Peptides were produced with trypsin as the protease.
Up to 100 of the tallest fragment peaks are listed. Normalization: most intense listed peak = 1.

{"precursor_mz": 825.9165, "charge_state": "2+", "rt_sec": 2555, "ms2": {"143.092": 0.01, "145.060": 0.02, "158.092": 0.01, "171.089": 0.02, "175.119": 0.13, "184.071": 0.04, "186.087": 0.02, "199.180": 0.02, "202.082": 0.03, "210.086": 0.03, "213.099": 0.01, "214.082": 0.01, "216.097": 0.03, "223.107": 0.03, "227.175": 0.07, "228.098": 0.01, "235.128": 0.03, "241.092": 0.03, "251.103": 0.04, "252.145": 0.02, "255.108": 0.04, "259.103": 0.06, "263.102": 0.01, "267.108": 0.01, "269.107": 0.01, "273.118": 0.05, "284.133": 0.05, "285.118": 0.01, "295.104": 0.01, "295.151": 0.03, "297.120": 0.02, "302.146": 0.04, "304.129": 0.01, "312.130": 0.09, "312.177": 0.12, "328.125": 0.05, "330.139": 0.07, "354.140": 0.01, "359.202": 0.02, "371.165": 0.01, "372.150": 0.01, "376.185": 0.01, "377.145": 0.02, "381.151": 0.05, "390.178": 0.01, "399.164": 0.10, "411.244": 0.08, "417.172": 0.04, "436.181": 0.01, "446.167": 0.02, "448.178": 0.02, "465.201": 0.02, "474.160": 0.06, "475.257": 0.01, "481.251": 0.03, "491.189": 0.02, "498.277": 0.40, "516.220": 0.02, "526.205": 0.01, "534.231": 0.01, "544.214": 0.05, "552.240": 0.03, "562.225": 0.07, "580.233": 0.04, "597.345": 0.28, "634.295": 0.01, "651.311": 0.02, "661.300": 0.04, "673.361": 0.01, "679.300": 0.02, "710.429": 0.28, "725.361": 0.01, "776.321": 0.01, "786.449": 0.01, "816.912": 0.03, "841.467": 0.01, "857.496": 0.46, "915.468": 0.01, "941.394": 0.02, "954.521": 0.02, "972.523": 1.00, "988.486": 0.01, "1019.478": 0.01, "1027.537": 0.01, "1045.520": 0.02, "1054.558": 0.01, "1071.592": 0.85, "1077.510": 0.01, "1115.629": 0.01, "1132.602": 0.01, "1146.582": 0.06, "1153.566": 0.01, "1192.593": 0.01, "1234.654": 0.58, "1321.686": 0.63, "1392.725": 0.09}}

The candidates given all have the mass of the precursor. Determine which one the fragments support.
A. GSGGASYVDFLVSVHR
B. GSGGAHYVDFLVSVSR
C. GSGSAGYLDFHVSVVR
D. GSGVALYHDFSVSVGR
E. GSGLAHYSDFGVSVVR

A
For the b and y ions, the match counts are 20 for A, 7 for B, 7 for C, 3 for D and 3 for E.

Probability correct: 99%
Annotation:
m/z 145.060: b2
m/z 158.092: y1-NH3
m/z 175.119: y1
m/z 184.071: b3-H2O
m/z 186.087: GGA internal
m/z 202.082: b3
m/z 216.097: GAS internal
m/z 223.107: SY-CO internal
m/z 241.092: b4-H2O
m/z 251.103: SY internal
m/z 259.103: b4
m/z 263.102: DF internal
m/z 273.118: SGGA internal
m/z 295.151: y2-NH3
m/z 302.146: a5
m/z 312.130: b5-H2O
m/z 312.177: y2
m/z 330.139: b5
m/z 376.185: DFL internal
m/z 399.164: b6-H2O
m/z 411.244: y3
m/z 417.172: b6
m/z 475.257: VDFL internal
m/z 481.251: y4-NH3
m/z 498.277: y4
m/z 552.240: a7
m/z 562.225: b7-H2O
m/z 580.233: b7
m/z 597.345: y5
m/z 651.311: a8
m/z 679.300: b8
m/z 710.429: y6
m/z 776.321: b9-H2O
m/z 816.912: precursor-H2O^2+
m/z 857.496: y7
m/z 941.394: b10
m/z 954.521: y8-H2O
m/z 972.523: y8
m/z 1054.558: y9-NH3
m/z 1071.592: y9
m/z 1234.654: y10
m/z 1321.686: y11
m/z 1392.725: y12